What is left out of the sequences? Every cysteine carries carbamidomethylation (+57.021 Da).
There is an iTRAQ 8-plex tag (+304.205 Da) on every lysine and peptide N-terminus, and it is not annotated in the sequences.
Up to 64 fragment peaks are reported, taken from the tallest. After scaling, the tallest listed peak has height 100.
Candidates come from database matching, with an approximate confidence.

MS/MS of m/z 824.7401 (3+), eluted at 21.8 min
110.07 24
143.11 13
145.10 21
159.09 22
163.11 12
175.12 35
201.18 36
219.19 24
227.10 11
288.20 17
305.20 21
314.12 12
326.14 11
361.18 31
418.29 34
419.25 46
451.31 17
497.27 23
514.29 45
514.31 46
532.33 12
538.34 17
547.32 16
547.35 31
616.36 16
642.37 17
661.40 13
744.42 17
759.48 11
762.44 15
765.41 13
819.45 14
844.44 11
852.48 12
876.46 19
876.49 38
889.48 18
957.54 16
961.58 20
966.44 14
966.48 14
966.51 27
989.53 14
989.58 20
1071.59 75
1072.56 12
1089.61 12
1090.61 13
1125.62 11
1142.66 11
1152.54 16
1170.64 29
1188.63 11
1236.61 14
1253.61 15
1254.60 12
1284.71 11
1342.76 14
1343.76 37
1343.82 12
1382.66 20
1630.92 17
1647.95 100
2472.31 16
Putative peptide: IESQGGITETWNSNHPELR (very strong)
Mods: only the fixed ones | Formula: C99[13C]7H166N31[15N]O36 | Error: -14.7 ppm | Measured neutral mass: 2471.198 Da | Order taken from the database: S3-Q4, N12-S13, N14-H15, P16-E17
What each peak is:
  110.07 imm(H)
  175.12 y1
  288.20 y2
  418.29 b1
  497.27 y4-NH3
  514.29 y4
  547.35 b2
  616.36 b3-H2O
  744.42 b4-H2O
  762.44 b4
  765.41 y6
  819.45 b5
  876.49 b6
  966.48 y8
  989.58 b7
  1090.61 b8
  1152.54 y9
  1253.61 y10
  1382.66 y11

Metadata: Source organism: Arachis hypogaea. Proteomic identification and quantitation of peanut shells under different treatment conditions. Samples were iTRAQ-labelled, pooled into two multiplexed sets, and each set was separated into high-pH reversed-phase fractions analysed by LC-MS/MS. Sample conditions: run type: fraction series; material: shell; extract: high-pH reversed-phase peptide fraction; itraq channels: mixed treatment conditions. Peptides were produced with trypsin as the protease. The data come from TripleTOF 5600.